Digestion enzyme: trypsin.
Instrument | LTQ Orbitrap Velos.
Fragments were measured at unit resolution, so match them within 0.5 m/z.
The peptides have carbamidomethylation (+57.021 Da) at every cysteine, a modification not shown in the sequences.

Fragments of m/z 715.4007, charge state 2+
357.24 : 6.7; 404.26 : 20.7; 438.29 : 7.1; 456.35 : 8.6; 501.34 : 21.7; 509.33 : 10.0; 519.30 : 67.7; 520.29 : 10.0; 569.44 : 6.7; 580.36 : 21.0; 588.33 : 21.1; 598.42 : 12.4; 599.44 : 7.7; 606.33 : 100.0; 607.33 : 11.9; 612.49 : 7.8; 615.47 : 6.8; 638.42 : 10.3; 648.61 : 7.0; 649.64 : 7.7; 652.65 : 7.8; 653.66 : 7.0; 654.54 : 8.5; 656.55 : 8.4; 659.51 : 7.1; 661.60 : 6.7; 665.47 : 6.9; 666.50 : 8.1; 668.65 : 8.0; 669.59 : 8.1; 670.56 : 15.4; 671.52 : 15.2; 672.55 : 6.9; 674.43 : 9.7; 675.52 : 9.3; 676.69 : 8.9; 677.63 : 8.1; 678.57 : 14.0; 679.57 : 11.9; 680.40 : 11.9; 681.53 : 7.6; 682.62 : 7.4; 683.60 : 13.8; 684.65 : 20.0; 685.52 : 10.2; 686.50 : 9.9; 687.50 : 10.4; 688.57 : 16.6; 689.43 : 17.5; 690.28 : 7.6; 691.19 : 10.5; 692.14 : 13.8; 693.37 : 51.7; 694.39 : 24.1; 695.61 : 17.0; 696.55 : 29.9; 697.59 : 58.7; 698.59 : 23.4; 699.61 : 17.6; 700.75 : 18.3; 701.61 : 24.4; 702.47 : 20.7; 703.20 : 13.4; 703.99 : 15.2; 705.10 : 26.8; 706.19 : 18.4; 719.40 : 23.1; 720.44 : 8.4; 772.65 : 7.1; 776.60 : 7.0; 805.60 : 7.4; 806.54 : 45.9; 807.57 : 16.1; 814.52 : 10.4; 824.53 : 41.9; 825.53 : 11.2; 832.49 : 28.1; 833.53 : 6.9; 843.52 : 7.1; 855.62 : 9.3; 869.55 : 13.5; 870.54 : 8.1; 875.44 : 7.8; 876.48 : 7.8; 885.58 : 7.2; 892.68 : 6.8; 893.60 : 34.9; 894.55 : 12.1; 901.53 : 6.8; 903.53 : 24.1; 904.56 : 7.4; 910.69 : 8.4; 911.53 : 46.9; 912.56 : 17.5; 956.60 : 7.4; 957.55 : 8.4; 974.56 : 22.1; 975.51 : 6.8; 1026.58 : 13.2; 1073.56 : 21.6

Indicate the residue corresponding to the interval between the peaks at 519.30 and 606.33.
Observed 87.03, residue mass 87.03, matched to serine (S).

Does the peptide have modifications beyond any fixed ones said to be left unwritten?
No.

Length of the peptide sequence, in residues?
Length: 14 residues.

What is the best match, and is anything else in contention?
1. TVGVVAALLSDTQR (confidence 99%)

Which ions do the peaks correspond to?
357.24 is b4, 404.26 is y3, 438.29 is b5-H2O, 456.35 is b5, 509.33 is b6-H2O, 519.30 is y4, 520.29 is y4 iso1, 580.36 is b7-H2O, 588.33 is y5-H2O, 598.42 is b7, 606.33 is y5, 607.33 is y5 iso1, 615.47 is y12++, 693.37 is b8-H2O, 694.39 is b8-H2O iso1, 719.40 is y6, 720.44 is y6 iso1, 806.54 is b9-H2O, 807.57 is b9-H2O iso1, 814.52 is y7-H2O, 824.53 is b9, 825.53 is b9 iso1, 832.49 is y7, 833.53 is y7 iso1, 885.58 is y8-H2O, 893.60 is b10-H2O, 894.55 is b10-H2O iso1, 903.53 is y8, 904.56 is y8 iso1, 911.53 is b10, 912.56 is b10 iso1, 956.60 is y9-H2O, 957.55 is y9-NH3, 974.56 is y9, 975.51 is y9 iso1, 1026.58 is b11, 1073.56 is y10